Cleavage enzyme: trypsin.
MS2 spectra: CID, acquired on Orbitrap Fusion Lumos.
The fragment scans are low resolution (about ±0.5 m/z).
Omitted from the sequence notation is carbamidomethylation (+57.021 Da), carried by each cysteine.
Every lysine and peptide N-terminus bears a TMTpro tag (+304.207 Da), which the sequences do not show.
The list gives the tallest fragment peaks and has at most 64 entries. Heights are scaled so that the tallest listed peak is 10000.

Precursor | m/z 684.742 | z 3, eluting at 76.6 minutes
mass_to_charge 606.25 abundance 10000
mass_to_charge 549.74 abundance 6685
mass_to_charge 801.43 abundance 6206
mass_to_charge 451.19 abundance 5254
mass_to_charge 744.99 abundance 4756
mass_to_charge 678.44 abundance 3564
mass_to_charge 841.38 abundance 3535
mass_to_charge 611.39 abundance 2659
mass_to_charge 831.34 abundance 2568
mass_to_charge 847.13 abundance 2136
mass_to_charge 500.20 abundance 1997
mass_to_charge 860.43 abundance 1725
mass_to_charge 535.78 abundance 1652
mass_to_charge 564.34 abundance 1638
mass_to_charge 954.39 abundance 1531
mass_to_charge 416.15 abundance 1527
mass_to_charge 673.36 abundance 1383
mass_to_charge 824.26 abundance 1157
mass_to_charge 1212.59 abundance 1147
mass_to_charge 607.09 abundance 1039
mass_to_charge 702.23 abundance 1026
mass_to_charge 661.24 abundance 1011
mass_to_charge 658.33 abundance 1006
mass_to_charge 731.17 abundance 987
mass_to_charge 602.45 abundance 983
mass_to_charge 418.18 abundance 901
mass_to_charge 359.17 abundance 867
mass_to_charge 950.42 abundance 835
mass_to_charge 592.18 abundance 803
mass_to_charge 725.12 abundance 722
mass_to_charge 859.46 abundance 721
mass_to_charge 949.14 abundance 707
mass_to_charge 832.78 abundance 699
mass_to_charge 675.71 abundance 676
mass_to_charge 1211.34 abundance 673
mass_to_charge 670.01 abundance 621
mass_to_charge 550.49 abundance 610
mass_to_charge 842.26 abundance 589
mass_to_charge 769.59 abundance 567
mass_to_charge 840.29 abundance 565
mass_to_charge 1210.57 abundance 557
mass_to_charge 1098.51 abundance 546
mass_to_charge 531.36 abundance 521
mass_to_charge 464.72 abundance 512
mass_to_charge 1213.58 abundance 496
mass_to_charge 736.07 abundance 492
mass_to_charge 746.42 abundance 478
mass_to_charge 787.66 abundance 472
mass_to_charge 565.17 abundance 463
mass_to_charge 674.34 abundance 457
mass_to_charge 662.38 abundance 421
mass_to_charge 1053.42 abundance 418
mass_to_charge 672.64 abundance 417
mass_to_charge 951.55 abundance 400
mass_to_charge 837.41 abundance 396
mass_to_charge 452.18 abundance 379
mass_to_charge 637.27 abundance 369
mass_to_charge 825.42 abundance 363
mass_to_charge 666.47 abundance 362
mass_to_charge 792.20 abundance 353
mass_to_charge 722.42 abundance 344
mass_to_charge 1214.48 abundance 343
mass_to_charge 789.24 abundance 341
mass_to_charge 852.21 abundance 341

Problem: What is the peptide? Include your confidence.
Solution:
1. FLHEPAVLYNLK (very strong)

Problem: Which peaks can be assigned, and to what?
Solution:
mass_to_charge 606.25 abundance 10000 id b8(2+)
mass_to_charge 549.74 abundance 6685 id b7(2+)
mass_to_charge 801.43 abundance 6206 id b11(2+) or y11(2+)
mass_to_charge 451.19 abundance 5254 id y1
mass_to_charge 744.99 abundance 4756 id b10(2+)
mass_to_charge 678.44 abundance 3564 id y3
mass_to_charge 841.38 abundance 3535 id y4
mass_to_charge 611.39 abundance 2659 id y8(2+)
mass_to_charge 831.34 abundance 2568 id b4
mass_to_charge 847.13 abundance 2136 id ?
mass_to_charge 500.20 abundance 1997 id b6(2+)
mass_to_charge 860.43 abundance 1725 id ?
mass_to_charge 535.78 abundance 1652 id ?
mass_to_charge 564.34 abundance 1638 id y2
mass_to_charge 954.39 abundance 1531 id y5
mass_to_charge 416.15 abundance 1527 id b4(2+)
mass_to_charge 673.36 abundance 1383 id ?
mass_to_charge 824.26 abundance 1157 id ?
mass_to_charge 1212.59 abundance 1147 id ?
mass_to_charge 607.09 abundance 1039 id ?
mass_to_charge 702.23 abundance 1026 id b3
mass_to_charge 661.24 abundance 1011 id y3-NH3
mass_to_charge 658.33 abundance 1006 id ?
mass_to_charge 731.17 abundance 987 id ?
mass_to_charge 602.45 abundance 983 id ?
mass_to_charge 418.18 abundance 901 id ?
mass_to_charge 359.17 abundance 867 id ?
mass_to_charge 950.42 abundance 835 id ?
mass_to_charge 592.18 abundance 803 id ?
mass_to_charge 725.12 abundance 722 id ?
mass_to_charge 859.46 abundance 721 id ?
mass_to_charge 949.14 abundance 707 id ?
mass_to_charge 832.78 abundance 699 id ?
mass_to_charge 675.71 abundance 676 id y9(2+)
mass_to_charge 1211.34 abundance 673 id ?
mass_to_charge 670.01 abundance 621 id ?
mass_to_charge 550.49 abundance 610 id ?
mass_to_charge 842.26 abundance 589 id y4 iso1
mass_to_charge 769.59 abundance 567 id ?
mass_to_charge 840.29 abundance 565 id ?
mass_to_charge 1210.57 abundance 557 id ?
mass_to_charge 1098.51 abundance 546 id b7
mass_to_charge 531.36 abundance 521 id ?
mass_to_charge 464.72 abundance 512 id b5(2+)
mass_to_charge 1213.58 abundance 496 id ?
mass_to_charge 736.07 abundance 492 id ?
mass_to_charge 746.42 abundance 478 id ?
mass_to_charge 787.66 abundance 472 id ?
mass_to_charge 565.17 abundance 463 id ?
mass_to_charge 674.34 abundance 457 id ?
mass_to_charge 662.38 abundance 421 id y3-NH3 iso1
mass_to_charge 1053.42 abundance 418 id ?
mass_to_charge 672.64 abundance 417 id ?
mass_to_charge 951.55 abundance 400 id ?
mass_to_charge 837.41 abundance 396 id ?
mass_to_charge 452.18 abundance 379 id ?
mass_to_charge 637.27 abundance 369 id ?
mass_to_charge 825.42 abundance 363 id ?
mass_to_charge 666.47 abundance 362 id ?
mass_to_charge 792.20 abundance 353 id ?
mass_to_charge 722.42 abundance 344 id ?
mass_to_charge 1214.48 abundance 343 id ?
mass_to_charge 789.24 abundance 341 id ?
mass_to_charge 852.21 abundance 341 id ?

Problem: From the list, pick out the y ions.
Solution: y1, y2, y3, y4, y5, y8 and y9.

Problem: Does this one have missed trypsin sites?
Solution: Missed sites: 0.